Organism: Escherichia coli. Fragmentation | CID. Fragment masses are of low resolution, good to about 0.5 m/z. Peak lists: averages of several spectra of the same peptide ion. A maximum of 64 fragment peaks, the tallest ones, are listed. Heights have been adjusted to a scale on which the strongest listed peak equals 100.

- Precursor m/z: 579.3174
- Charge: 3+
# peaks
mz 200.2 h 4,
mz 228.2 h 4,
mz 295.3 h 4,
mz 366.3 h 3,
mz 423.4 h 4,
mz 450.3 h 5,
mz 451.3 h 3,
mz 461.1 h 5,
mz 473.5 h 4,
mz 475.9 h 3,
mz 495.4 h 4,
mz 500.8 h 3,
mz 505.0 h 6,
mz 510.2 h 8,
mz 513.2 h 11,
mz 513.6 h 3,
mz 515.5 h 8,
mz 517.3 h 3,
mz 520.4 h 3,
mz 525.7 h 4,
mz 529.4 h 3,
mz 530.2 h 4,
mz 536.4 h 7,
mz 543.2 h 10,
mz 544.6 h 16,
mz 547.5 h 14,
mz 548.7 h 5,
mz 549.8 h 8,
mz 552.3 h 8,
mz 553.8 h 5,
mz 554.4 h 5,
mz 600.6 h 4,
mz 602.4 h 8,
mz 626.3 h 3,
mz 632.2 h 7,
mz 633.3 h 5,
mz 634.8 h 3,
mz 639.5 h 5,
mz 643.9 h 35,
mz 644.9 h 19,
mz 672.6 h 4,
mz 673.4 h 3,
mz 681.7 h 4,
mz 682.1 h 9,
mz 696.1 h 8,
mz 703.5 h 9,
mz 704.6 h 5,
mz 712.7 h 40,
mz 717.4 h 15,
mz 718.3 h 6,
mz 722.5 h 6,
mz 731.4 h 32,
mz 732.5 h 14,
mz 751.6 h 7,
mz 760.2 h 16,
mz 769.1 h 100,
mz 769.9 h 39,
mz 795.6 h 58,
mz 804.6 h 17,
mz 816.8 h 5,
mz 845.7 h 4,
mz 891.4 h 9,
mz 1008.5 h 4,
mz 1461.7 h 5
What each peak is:
y4+ 473.5
y5+ 602.4
y6+ 717.4
y7++ 423.4
y8+ 1008.5
y8++ 505.0
y10++ 643.9
y11++ 712.7
y12++ 769.1
y12+++ 513.2
b2+ 200.2
b4+ 450.3
b7+ 891.4
b8++ 510.2
b10++ 632.2
b11++ 682.1
b12+ 1461.7
b12++ 731.4
b13++ 795.6
y11-H2O++ 703.5
b3-H2O+ 295.3
y12-H2O++ or y12-NH3++ 760.2
y6+ M+1 718.3
Candidate sequences:
1. AKLHDYYKDEVVKK, 0.99
Modifications: none | Protein match: Large ribosomal subunit protein uL5 (rplE, P62399) | Residues: 2-15